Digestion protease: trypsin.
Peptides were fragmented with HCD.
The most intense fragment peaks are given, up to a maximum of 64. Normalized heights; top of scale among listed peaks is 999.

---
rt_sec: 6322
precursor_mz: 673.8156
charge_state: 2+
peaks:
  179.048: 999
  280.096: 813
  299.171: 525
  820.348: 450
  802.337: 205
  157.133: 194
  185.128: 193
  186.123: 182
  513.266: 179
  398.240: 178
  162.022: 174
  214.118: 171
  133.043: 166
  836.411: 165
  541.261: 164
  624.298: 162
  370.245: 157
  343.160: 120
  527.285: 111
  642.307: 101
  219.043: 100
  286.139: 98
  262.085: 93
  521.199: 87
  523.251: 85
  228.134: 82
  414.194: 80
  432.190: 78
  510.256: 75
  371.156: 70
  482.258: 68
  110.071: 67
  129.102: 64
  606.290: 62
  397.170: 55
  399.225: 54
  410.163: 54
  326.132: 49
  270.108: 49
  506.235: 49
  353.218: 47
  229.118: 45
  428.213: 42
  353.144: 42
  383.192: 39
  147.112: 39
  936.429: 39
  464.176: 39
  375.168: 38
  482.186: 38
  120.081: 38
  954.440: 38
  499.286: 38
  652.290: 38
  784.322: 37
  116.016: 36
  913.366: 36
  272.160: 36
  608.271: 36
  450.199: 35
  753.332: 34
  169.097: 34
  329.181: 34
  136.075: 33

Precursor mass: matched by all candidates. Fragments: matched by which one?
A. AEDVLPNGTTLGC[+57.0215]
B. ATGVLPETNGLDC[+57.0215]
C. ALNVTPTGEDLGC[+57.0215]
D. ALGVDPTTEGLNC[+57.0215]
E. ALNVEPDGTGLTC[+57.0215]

Candidate E, ALNVEPDGTGLTC[+57.0215]. b and y ion matches: 3 for A, 3 for B, 6 for C, 2 for D and 9 for E.

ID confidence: confident
Annotation: y1 at 179.048, y2 at 280.096, y4 at 450.199, y6 at 608.271, y8 at 820.348, b2 at 185.128, b3 at 299.171, b4 at 398.240, b5 at 527.285, y2-H2O at 262.085, y3-H2O at 375.168, y4-H2O at 432.190, y8-H2O at 802.337, b5-NH3 at 510.256, a2 at 157.133, a4 at 370.245, a5 at 499.286, internal-NV-CO at 186.123, internal-NV at 214.118, internal-LN at 228.134, internal-VE at 229.118, internal-PDG at 270.108, internal-TGL at 272.160, internal-GTGL at 329.181, internal-NVE at 343.160, internal-PDGT at 371.156, internal-PDGTGL at 541.261, Imm-C(cam) at 133.043